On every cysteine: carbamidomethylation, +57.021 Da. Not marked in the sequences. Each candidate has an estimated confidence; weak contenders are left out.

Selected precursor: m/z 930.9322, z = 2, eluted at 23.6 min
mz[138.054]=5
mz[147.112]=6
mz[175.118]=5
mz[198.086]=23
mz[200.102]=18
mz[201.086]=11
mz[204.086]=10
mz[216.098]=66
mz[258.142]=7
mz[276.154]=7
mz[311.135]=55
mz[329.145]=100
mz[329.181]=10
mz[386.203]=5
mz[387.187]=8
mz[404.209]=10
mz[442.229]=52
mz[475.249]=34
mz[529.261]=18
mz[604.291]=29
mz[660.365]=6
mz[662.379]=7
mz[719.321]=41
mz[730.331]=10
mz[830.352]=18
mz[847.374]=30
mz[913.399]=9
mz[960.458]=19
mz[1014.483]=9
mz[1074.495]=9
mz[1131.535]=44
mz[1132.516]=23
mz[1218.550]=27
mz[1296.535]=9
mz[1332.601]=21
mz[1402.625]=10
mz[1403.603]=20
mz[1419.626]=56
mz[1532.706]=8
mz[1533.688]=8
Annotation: y1+ +K (147.112), y2+ +E (276.154), y3+ +Q (404.209), y4+ +A (475.249), y5+ +E (604.291), y6+ +D (719.321), y7+ +Q (847.374), y8+ +I (960.458), y9+ +N (1074.495), y10+ +G (1131.535), y11+ +S (1218.550), y12+ +N (1332.601), y13+ +S (1419.626), y14+ +L (1532.706), b2+ +(+42.01)-AS (201.086), b3+ +Q (329.145), b4+ +L (442.229), b5+ +S (529.261), b7+ +NS (730.331), b10+ +GNI (1014.483), y2-H2O+ (258.142), y3-H2O+ (386.203), y3-NH3+ (387.187), y7-NH3+ (830.352), y13-NH3+ (1402.625), b3-H2O+ (311.135), int(SQ-H2O) (198.086), int(AQ) (200.102), int(SQ) (216.098), int(SQL) (329.181)
Possible identities:
* (+42.01)-ASQLSNSGNIQDEAQEK: 0.99
Molecular formula: C74H121N23O33
Mass error: +0.1 ppm
Share of listed intensity explained: 88%
Bond coverage: 15 of 16
Protein's organism: Nezara viridula
Residues whose order the peaks leave open: A1-S2

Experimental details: Origin (species): Nezara viridula. Recorded for this sample: material: salivary glands; sex and stage: mature female; extract: soluble protein extract, trypsin digest. The peptides come from proteins digested with trypsin. For these measurements the instrument was Q Exactive Plus.